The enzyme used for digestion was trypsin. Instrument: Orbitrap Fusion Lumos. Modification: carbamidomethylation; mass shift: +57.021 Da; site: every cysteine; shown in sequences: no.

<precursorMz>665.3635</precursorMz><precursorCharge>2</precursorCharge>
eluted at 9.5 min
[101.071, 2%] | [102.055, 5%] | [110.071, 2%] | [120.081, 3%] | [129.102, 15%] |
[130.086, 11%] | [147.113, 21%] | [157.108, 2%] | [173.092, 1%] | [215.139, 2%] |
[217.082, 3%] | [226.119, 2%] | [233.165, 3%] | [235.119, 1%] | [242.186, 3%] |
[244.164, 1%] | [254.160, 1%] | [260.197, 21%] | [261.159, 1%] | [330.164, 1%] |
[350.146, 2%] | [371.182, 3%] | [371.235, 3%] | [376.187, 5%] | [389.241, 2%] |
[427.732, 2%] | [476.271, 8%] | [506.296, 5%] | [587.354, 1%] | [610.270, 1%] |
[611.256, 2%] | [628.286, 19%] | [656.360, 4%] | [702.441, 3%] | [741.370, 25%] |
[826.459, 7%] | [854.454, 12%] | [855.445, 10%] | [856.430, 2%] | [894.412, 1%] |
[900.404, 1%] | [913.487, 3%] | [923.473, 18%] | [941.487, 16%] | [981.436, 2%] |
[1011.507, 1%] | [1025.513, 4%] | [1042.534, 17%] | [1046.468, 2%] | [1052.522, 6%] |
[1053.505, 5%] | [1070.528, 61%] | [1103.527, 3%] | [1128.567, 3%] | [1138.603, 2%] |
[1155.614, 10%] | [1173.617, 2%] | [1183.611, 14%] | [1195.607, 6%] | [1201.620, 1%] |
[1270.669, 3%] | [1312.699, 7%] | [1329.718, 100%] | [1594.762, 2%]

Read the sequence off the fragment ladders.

The precursor's neutral mass is 1328.712 Da, given m/z 665.3635 and charge 2+.

y series, read from the C-terminus, beginning at water plus a proton (19.018):
y1 147.113: +128.095 = K
y2 260.197: +113.084 = L/I
y3 389.241: +129.044 = E
y4 476.271: +87.030 = S
y6 702.441: +226.170 = a mass that would fit L/I + L/I
y? 1173.617: +471.176 = an open gap
Last y -> MH+ (whole peptide): 156.10 = R

For the b series, read from the N-terminus and start from a proton (1.007):
b2 254.160: +253.153 = tentatively P + R, order unknown
b? 628.286: +374.126 = an open gap
b? 741.370: +113.084 = L/I
b? 854.454: +113.084 = L/I
b? 941.487: +87.033 = S
b? 1070.528: +129.041 = E
b? 1183.611: +113.083 = L/I
Delta (MH+ - H2O - last b): 128.10 = K

Between the cleavages of b 254.160 and y 1173.617, by the precursor mass: 97.05 = P

Reading, N- to C-terminus: RP<374.126>LLSELK (unresolved stretches are given as masses). Read L as L or I.

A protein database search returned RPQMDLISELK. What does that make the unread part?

374.126: QMD, 374.126 by calculation
Its calculated mass is 1328.712 Da, and the precursor gives 1328.712.

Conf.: 99%
Interpreted peaks:
Q immonium: 101.071
E immonium: 102.055
y1-H2O: 129.102
y1-NH3: 130.086
y1: 147.113
int(SE): 217.082
int(PQ): 226.119
y2-H2O: 242.186
b2: 254.160
y2: 260.197
int(ISE): 330.164
y3: 389.241
b7^2: 427.732
y4: 476.271
b5-H2O: 610.270
b5-NH3: 611.256
b5: 628.286
parent-H2O^2: 656.360
y6: 702.441
b6: 741.370
a7: 826.459
b7: 854.454
a8: 913.487
b8-H2O: 923.473
b8: 941.487
a9: 1042.534
b9-H2O: 1052.522
b9-NH3: 1053.505
b9: 1070.528
y10-H2O: 1155.614
y10: 1173.617
b10: 1183.611
parent: 1329.718